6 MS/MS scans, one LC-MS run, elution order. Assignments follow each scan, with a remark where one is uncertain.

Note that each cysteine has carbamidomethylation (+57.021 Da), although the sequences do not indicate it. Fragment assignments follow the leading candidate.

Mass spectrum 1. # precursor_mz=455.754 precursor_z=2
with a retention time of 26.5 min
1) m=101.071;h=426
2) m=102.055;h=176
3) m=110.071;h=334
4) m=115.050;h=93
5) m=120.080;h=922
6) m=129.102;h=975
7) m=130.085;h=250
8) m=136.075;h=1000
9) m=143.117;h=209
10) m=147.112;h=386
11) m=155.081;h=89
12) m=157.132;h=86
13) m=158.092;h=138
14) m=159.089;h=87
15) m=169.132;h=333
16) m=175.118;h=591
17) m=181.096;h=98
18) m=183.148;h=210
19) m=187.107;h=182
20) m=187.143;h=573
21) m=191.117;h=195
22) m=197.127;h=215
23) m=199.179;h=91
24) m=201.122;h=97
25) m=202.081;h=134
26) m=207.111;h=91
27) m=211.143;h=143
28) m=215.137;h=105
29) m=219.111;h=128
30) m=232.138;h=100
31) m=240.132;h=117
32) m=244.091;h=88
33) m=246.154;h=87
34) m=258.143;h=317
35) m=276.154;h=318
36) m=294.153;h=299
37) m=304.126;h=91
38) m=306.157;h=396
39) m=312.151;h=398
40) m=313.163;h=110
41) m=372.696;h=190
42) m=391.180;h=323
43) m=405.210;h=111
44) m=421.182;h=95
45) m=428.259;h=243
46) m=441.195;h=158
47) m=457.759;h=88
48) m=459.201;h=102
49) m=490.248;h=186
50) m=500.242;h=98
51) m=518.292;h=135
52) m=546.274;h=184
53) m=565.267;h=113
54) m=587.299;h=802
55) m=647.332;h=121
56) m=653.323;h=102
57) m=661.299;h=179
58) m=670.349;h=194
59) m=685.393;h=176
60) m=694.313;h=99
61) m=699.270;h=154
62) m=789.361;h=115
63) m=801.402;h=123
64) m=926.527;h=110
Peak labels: none
Interpretation: no reliable match
Observed mass: 909.493 Da

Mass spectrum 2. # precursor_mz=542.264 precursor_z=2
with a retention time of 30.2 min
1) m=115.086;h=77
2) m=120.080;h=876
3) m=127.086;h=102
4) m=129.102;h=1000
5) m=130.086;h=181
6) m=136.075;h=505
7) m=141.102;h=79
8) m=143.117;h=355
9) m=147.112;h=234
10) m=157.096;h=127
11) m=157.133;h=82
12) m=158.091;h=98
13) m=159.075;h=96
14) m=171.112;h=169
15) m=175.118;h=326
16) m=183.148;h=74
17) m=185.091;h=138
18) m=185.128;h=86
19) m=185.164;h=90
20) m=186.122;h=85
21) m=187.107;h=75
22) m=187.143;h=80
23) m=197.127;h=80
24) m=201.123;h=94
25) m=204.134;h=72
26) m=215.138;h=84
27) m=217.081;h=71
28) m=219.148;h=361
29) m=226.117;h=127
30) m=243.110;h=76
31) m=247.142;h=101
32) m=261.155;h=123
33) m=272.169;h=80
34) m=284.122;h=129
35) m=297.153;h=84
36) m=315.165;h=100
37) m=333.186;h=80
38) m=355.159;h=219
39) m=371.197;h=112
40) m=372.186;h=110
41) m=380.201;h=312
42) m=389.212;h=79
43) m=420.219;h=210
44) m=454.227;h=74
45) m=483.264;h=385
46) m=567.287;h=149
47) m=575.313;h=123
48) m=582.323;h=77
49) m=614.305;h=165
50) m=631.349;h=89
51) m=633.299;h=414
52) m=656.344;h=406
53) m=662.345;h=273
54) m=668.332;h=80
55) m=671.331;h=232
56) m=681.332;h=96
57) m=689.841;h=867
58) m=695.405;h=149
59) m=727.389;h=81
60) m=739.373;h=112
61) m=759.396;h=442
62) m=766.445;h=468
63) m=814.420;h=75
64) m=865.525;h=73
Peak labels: none
Interpretation: unknown
Observed mass: 1082.513 Da

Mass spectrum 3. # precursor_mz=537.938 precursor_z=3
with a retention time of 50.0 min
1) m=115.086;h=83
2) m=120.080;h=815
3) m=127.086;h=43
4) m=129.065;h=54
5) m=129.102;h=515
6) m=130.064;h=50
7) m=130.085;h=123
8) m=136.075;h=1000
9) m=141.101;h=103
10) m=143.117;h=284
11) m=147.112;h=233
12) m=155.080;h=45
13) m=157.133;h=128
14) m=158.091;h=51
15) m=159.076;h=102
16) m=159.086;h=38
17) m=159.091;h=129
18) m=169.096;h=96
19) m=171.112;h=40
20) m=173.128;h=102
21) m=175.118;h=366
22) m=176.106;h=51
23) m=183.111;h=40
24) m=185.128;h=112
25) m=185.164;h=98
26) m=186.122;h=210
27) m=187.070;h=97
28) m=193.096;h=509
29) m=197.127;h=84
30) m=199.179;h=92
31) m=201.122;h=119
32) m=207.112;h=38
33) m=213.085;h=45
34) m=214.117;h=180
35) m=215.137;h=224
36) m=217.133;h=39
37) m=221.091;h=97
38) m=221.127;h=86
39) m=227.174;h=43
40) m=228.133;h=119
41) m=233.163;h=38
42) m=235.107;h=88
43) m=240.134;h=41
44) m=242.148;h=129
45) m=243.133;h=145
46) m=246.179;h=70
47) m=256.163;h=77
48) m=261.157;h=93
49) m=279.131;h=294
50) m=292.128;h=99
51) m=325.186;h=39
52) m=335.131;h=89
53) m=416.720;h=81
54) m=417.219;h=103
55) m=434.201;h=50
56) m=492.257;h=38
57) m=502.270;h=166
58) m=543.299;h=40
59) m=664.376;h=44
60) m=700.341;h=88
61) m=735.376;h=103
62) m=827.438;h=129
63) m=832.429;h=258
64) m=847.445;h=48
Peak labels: none
Interpretation: unassigned
Observed mass: 1610.792 Da

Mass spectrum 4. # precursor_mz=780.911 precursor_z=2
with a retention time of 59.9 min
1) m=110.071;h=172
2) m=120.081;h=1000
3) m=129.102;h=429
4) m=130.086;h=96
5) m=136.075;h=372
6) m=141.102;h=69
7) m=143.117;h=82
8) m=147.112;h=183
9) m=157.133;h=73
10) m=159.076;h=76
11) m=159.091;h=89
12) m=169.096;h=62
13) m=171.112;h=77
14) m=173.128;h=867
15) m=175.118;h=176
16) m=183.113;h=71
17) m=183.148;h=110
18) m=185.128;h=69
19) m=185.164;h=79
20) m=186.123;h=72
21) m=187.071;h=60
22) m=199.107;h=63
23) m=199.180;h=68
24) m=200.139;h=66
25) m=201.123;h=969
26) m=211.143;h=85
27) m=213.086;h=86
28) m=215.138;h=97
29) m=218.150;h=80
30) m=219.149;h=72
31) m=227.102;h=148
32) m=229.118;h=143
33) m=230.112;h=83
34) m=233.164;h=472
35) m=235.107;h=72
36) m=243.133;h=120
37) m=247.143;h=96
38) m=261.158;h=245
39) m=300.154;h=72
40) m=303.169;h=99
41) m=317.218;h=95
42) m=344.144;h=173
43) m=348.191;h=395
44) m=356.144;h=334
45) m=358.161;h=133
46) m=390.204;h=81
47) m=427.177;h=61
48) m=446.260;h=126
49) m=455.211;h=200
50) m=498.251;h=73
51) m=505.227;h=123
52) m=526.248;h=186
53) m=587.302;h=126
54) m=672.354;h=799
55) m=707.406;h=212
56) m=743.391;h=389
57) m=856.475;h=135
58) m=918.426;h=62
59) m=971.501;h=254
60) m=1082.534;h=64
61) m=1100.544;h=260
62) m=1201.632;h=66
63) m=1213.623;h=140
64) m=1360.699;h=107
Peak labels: none
Interpretation: unknown
Observed mass: 1559.807 Da

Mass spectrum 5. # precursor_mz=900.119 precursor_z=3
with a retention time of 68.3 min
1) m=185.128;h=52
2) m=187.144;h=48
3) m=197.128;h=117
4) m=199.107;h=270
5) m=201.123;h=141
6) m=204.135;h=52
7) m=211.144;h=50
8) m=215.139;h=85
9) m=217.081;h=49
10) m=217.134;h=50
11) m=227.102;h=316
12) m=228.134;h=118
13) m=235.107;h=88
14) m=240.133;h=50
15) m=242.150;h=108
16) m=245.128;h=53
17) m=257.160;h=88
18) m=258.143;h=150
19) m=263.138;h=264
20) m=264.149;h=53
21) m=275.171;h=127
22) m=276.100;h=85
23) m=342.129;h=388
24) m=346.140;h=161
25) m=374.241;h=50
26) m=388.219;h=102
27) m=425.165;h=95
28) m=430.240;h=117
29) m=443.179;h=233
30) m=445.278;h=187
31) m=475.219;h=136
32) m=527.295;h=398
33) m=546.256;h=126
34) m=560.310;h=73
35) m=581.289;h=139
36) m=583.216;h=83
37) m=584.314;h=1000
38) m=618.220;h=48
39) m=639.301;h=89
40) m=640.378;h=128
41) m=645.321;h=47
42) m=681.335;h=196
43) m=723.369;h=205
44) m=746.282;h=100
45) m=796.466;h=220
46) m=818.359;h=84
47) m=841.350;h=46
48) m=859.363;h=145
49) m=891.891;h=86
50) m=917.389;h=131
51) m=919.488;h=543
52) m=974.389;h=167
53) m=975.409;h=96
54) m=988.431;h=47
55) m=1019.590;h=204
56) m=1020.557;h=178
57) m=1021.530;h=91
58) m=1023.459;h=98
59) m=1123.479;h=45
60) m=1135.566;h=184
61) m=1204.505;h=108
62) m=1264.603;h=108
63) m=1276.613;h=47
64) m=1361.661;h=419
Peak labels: none
Interpretation: unidentified
Observed mass: 2697.335 Da

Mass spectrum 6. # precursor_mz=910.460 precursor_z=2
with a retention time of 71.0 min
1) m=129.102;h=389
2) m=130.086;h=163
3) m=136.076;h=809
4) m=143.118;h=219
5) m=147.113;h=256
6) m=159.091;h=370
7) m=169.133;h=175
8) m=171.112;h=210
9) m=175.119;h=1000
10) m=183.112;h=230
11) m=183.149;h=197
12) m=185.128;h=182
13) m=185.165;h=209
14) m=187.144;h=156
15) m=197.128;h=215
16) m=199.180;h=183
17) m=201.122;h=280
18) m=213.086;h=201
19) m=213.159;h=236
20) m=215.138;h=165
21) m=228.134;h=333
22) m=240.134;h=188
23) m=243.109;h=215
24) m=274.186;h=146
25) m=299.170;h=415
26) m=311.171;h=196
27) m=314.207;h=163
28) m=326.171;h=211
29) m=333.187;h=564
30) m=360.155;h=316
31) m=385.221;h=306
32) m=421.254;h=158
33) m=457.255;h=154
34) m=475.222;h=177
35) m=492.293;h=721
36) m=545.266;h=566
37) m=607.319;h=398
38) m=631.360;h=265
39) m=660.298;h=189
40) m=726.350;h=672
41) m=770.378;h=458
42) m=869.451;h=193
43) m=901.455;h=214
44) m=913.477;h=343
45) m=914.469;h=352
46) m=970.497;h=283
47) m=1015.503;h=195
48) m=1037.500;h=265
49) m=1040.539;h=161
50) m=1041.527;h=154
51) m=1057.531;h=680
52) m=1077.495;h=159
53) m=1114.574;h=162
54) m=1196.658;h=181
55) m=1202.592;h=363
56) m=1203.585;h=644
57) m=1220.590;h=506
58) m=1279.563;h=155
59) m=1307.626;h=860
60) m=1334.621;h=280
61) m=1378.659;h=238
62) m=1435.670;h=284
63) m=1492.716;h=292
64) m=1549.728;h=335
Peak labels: none
Interpretation: no reliable match
Observed mass: 1818.905 Da

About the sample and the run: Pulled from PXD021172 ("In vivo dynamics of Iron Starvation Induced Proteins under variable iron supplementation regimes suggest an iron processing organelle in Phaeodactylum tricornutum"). The sample under study is from Phaeodactylum tricornutum. Sample conditions: material: cells. Proteins were proteolysed with trypsin. The experiment used Q Exactive Plus as its mass spectrometer.